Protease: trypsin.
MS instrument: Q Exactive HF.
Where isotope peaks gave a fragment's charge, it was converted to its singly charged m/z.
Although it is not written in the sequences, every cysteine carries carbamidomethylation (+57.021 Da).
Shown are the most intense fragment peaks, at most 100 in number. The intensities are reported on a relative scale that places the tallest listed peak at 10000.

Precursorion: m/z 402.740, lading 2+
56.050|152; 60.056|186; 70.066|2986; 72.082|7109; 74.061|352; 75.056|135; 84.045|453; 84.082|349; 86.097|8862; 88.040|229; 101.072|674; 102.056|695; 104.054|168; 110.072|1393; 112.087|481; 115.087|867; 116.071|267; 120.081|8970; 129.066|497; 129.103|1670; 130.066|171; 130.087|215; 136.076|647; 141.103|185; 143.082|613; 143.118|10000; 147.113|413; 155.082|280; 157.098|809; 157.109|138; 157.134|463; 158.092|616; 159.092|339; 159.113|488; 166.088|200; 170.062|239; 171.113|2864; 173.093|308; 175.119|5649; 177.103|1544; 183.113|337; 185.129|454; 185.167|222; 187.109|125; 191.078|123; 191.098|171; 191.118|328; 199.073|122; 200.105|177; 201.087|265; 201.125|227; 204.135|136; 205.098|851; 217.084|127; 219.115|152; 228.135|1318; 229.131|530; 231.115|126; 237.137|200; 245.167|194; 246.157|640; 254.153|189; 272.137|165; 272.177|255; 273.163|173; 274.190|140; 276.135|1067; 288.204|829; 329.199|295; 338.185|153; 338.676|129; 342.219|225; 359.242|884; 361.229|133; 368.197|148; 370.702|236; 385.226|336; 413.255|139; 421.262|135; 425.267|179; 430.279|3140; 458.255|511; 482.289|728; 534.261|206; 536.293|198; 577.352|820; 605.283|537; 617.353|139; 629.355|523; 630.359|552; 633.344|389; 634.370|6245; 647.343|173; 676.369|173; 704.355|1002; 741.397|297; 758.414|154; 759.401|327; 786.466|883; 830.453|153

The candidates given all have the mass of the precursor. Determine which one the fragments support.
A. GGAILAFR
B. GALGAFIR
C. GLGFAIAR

It is C, GLGFAIAR. Matches (b and y ions) = 2 for A, 4 for B and 9 for C.

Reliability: firm
Annotated peaks: 86.10 -> immonium L/I, 112.09 -> immonium R-NH3, 120.08 -> immonium F, 143.12 -> a(2), 157.11 -> y(1)-H2O, 157.13 -> int. AI-CO, 158.09 -> y(1)-NH3, 171.11 -> b(2), 175.12 -> y(1), 177.10 -> int. GF-CO, 185.13 -> int. AI, 191.12 -> int. FA-CO, 205.10 -> int. GF, 219.12 -> int. FA, 228.14 -> b(3), 229.13 -> y(2)-NH3, 246.16 -> y(2), 276.14 -> int. GFA, 359.24 -> y(3), 413.26 -> y(4)-NH3, 430.28 -> y(4), 577.35 -> y(5), 630.36 -> b(7), 634.37 -> y(6)